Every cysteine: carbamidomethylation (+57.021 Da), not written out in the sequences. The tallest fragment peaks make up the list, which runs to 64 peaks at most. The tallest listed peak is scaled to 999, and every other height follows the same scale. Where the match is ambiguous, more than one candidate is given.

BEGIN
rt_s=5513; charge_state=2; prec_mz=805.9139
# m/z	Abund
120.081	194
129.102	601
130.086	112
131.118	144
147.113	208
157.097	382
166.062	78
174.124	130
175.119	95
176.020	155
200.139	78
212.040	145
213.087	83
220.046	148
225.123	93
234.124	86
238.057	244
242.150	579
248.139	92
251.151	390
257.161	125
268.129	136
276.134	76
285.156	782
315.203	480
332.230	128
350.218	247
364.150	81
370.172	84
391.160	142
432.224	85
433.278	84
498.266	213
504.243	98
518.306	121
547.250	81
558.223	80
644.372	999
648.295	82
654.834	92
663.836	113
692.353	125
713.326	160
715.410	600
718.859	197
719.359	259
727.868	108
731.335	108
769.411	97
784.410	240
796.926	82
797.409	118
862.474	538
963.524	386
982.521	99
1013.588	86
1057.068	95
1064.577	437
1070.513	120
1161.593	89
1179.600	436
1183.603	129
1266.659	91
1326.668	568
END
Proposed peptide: (carb)-LQFDTTFAPNTGKK
Match probability: 85%
Modified residues: carbamylation on the N-terminus; Theoretical neutral mass: 1609.8100 Da; Explained intensity: 67%; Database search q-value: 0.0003; Organism: Nematostella vectensis
Fragment assignments:
147.11 → y1
332.23 → y3
433.28 → y4
644.37 → y6
715.41 → y7
862.47 → y8
963.52 → y9
1064.58 → y10
1179.60 → y11
1326.67 → y12
663.84 → y12^2+
727.87 → y13^2+
157.10 → b1
285.16 → b2
432.22 → b3
547.25 → b4
648.30 → b5
130.09 → y1-NH3
315.20 → y3-NH3
1161.59 → y11-H2O
654.83 → y12-H2O^2+
718.86 → y13-H2O^2+
719.36 → y13-NH3^2+
268.13 → b2-NH3
731.34 → b6-H2O
129.10 → a1
257.16 → a2
248.14 → int QF-CO
276.13 → int QF
364.15 → int FDT
370.17 → int PNTG
391.16 → int QFD
498.27 → int PNTGK
120.08 → imm F

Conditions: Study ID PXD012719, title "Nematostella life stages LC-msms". The sample was prepared from Nematostella vectensis. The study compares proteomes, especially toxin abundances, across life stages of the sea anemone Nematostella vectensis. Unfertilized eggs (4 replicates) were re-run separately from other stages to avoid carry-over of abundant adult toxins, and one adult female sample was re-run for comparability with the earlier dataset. The digest was prepared with trypsin. How were the spectra acquired? On Q Exactive, using HCD.